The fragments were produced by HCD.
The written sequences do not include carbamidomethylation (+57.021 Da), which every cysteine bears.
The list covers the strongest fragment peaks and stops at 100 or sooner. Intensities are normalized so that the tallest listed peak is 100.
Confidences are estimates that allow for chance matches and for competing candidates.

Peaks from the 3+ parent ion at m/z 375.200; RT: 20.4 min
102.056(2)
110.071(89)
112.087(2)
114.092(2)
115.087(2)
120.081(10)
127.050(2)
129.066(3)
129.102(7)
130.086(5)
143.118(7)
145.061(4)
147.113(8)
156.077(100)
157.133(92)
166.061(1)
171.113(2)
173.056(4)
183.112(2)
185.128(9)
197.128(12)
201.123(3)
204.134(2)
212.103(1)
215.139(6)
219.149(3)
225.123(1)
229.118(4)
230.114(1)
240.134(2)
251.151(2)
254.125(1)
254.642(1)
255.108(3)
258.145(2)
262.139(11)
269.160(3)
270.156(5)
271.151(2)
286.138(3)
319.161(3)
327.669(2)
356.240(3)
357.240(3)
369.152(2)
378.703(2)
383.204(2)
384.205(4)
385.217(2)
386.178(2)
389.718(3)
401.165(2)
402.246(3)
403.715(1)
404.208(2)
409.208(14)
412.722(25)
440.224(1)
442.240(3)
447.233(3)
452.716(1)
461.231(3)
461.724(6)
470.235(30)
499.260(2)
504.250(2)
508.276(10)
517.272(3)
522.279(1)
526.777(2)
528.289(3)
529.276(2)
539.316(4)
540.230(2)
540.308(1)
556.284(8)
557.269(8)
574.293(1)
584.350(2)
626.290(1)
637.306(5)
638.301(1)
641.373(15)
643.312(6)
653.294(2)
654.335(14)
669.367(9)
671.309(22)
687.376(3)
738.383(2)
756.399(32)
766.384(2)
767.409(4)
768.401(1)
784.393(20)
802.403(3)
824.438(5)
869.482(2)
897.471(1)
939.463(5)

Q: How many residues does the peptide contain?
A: It has 10 residues.

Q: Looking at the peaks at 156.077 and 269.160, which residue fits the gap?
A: The step is 113.083; leucine or isoleucine (L/I) has residue mass 113.084 and matches it.

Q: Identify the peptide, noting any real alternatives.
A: AIDGLDRNLH, 99%

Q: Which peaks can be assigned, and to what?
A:
* 110.071 = immonium H
* 112.087 = immonium R-NH3
* 143.118 = GL-CO internal
* 145.061 = DG-CO internal
* 156.077 = y1
* 157.133 = a2
* 171.113 = GL internal
* 173.056 = DG internal
* 185.128 = b2
* 201.123 = ID-CO internal
* 229.118 = ID internal
* 251.151 = y2-H2O
* 269.160 = y2
* 270.156 = y4 2+
* 271.151 = RN internal
* 286.138 = IDG internal
* 327.669 = y5 2+
* 383.204 = y3
* 385.217 = LDR internal
* 386.178 = DRN internal
* 401.165 = DGLD internal
* 403.715 = y7-H2O 2+
* 404.208 = y7-NH3 2+
* 412.722 = y7 2+
* 442.240 = GLDR internal
* 461.231 = y8-H2O 2+
* 461.724 = y8-NH3 2+
* 470.235 = y8 2+
* 499.260 = LDRN internal
* 522.279 = y4-NH3
* 526.777 = y9 2+
* 637.306 = y5-NH3
* 654.335 = y5
* 767.409 = y6
* 824.438 = y7
* 939.463 = y8